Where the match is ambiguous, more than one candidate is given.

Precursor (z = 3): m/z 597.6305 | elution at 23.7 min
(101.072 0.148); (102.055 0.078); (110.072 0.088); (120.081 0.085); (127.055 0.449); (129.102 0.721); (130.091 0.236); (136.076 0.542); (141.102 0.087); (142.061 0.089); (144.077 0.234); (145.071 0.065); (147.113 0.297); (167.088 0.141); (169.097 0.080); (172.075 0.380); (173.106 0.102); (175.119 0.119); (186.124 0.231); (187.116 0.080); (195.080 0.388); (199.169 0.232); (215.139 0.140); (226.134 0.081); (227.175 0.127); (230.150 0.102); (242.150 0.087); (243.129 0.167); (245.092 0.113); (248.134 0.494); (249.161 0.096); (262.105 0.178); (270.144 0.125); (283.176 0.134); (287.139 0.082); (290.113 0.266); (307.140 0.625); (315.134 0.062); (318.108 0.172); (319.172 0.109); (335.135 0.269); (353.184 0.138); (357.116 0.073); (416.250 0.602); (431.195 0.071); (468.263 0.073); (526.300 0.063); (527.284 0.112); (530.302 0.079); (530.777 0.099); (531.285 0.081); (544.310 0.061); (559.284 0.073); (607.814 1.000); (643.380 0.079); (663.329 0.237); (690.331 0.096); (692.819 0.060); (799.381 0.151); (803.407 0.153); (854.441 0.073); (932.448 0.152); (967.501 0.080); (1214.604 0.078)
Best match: (+57.02)-NYLEPGKEC(+57.02)VQPATK, probability 0.75
Measured neutral mass: 1789.870 Da
Ion assignments: 101.072 [Q immonium], 102.055 [E immonium], 129.102 [y1-18], 136.076 [Y immonium], 141.102 [int(PA-28)], 144.077 [a1], 147.113 [y1], 169.097 [int(PA)], 172.075 [b1], 186.124 [int(GK)], 230.150 [y2-18], 270.144 [int(PAT)], 283.176 [int(PGK)], 307.140 [a2], 318.108 [b2-17], 335.135 [b2], 416.250 [y4], 431.195 [b3-17], 526.300 [y5-18], 527.284 [y5-17], 530.777 [y9(2+)], 544.310 [y5], 559.284 [y10(2+)], 607.814 [y11(2+)], 643.380 [y6], 663.329 [y12-18(2+)], 803.407 [y7], 932.448 [y8], 1214.604 [y11]

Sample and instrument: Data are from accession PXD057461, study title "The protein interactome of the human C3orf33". The sample was taken from Homo sapiens. Experimental condition: strain: U2OS; material: cells; genotype: stable expression of 3xFlag-tagged C3orf33; treatment: anti-Flag affinity purification; medium: DMEM high glucose with 10% FBS; extract: anti-Flag bead eluate (3xFlag peptide competition). Proteolysis was carried out with trypsin. Spectrometer: Q Exactive.